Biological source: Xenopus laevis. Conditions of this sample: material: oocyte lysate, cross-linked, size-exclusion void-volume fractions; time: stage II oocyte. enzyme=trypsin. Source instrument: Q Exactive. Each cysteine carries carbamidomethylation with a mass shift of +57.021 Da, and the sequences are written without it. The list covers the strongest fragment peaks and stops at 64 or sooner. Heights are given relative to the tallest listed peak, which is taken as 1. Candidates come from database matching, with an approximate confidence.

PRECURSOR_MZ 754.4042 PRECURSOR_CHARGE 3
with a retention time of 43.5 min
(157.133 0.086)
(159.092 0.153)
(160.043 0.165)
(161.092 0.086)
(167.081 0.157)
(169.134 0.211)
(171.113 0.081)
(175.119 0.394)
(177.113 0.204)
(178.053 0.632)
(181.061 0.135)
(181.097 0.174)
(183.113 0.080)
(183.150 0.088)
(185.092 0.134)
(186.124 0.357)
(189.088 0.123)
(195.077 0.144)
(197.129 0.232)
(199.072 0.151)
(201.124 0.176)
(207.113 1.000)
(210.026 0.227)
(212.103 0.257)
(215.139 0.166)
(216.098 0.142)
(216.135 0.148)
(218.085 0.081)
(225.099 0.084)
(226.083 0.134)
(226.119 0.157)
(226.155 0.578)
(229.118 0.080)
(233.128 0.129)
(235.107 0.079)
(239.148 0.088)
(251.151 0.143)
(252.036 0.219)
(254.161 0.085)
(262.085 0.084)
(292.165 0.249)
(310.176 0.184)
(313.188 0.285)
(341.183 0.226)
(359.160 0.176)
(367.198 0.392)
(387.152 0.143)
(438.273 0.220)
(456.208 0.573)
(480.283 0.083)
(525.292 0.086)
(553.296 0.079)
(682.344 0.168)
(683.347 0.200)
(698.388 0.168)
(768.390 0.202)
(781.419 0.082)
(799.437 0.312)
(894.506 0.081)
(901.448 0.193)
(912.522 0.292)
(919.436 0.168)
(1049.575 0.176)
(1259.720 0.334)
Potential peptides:
- SFPKDDPSKPIHLTAFLGYK [0.90]
PTMs: none | Molecular formula: C107H161N25O29 | Theoretical neutral mass: 2260.1892 Da | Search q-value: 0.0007 | Observed mass: 2260.191 Da | Residues whose order the peaks leave open: S1-F2, P3-K9, P10-I11, A15-F16, Y19-K20
Peak annotations: a2 207.113 | b2 235.107 | y2-H2O 292.165 | y2 310.176 | PSK internal 313.188 | y6-NH3^2 341.183 | y3 367.198 | PKDD internal 456.208 | y4 480.283 | y9^2 525.292 | y6 698.388 | y7-H2O 781.419 | y7 799.437 | y8-H2O 894.506 | y8 912.522 | y9 1049.575 | y11 1259.720